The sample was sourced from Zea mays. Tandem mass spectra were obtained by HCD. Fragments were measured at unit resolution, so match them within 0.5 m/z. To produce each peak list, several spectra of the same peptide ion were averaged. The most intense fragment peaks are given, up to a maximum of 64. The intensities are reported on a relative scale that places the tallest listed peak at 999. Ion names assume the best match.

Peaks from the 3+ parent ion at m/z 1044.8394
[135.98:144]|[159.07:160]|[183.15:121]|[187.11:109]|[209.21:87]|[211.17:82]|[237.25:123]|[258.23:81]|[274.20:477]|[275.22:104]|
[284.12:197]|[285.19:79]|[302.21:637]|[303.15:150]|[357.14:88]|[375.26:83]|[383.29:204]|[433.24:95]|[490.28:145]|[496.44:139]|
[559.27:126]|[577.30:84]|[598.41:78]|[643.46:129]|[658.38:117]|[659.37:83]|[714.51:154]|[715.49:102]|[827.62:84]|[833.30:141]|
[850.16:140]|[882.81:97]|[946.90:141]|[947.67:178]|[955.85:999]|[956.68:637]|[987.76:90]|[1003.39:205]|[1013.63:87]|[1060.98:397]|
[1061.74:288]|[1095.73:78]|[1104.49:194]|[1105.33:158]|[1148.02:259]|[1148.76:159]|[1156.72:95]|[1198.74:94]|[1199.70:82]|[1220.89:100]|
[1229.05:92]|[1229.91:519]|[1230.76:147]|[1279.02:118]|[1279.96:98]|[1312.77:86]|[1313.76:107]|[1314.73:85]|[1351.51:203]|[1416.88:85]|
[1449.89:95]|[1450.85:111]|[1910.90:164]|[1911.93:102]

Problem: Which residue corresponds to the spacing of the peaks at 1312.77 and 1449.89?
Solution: Taking the difference yields 137.12, in agreement with histidine (H), residue mass 137.06.

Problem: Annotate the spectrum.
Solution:
135.98 → imm(Y)
159.07 → imm(W)
274.20 → a2
284.12 → b2-H2O
302.21 → b2
383.29 → y3
433.24 → b3
490.28 → b4
496.44 → y4
559.27 → b5-H2O
577.30 → b5
643.46 → y5
658.38 → b6-H2O
714.51 → y6
827.62 → y7
955.85 → y16²⁺
987.76 → b18-H2O²⁺
1013.63 → y8
1104.49 → y19²⁺
1148.02 → y20²⁺
1198.74 → y10
1199.70 → y10 iso1
1229.05 → y21²⁺
1279.02 → y22²⁺
1312.77 → y11
1449.89 → y12

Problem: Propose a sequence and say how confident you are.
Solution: DWMGSVYSSPIPDTFHNGQWIAFLHVK - 99%

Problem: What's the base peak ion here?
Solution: The peak at m/z 955.85 is y16²⁺: the last 16 residues (PDTFHNGQWIAFLHVK), charge 2+.